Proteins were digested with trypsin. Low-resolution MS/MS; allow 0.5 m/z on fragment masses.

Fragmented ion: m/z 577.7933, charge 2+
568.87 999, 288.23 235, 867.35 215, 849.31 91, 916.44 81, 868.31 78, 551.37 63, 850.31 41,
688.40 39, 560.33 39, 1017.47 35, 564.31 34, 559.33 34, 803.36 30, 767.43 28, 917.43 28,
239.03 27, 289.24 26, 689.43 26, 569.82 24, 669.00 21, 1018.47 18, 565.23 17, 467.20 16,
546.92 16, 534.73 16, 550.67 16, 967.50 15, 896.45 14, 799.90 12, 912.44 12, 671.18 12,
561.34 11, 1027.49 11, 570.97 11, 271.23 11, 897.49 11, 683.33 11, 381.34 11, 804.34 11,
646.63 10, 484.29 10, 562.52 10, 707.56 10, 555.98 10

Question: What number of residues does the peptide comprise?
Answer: The peptide has 10 residues.

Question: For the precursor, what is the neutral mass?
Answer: 1153.572 Da, which is the difference m/z − 1.00728 multiplied by 2.

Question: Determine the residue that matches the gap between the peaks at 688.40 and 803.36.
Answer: The residue mass of aspartate (D) is 115.03, which matches the gap of 114.96.

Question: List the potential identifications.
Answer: HTLDDGLDIR (99%)

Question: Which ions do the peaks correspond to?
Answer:
- b2, 239.03
- y2, 288.23
- b5-H2O, 564.31
- b5-H2O isotope, 565.23
- parent-H2O(2+), 568.87
- y6, 688.40
- y7, 803.36
- y7 isotope, 804.34
- b8-H2O, 849.31
- b8-H2O isotope, 850.31
- b8, 867.35
- b8 isotope, 868.31
- y8, 916.44
- y8 isotope, 917.43
- y9, 1017.47
- y9 isotope, 1018.47

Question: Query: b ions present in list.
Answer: b2 and b8.

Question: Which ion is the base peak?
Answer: The ion parent-H2O(2+) accounts for m/z 568.87: the whole peptide after loss of water.

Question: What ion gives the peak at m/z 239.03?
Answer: The annotation at m/z 239.03 is b2, which stands for the first 2 residues (HT), charge 1+.

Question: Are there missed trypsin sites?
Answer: The peptide contains none.